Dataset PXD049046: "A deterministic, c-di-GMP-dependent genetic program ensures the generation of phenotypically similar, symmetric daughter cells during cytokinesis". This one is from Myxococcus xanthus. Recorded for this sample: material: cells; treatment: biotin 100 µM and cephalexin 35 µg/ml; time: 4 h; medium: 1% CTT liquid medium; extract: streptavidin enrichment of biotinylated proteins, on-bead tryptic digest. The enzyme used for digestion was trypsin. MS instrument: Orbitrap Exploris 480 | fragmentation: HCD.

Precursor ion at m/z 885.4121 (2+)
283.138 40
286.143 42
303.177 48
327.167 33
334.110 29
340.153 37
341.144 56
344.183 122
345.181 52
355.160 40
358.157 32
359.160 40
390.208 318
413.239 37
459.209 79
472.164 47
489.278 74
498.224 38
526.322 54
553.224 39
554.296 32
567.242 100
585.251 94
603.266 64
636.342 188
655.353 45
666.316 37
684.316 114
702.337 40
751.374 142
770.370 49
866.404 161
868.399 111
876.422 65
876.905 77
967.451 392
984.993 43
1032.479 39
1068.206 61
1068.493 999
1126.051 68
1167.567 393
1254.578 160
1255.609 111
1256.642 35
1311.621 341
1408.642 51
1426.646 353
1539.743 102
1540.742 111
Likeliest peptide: TELDGSVTTDDFVSQR
Estimated confidence: 0.99
Monoisotopic mass: 1768.8115 Da | Share of listed intensity explained: 76% | Bond coverage: 12 of 15 | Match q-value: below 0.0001 | Protein match: WD domain G-beta repeat protein (MXAN_1658, Q1DBR3) | Neutral mass: 1768.810 Da | Residues whose order the peaks leave open: T1-E2, G5-S6, Q15-R16
Peaks accounted for:
303.177  y2
344.183  b3
390.208  y3
459.209  b4
489.278  y4
498.224  b5-H2O
585.251  b6-H2O
603.266  b6
636.342  y5
684.316  b7-H2O
702.337  b7
751.374  y6
770.370  y14++
866.404  y7
876.422  prec-H2O++
876.905  prec-NH3++
967.451  y8
1068.493  y9
1167.567  y10
1311.621  y12
1408.642  y13-H2O
1426.646  y13
1539.743  y14
1540.742  y14 isotope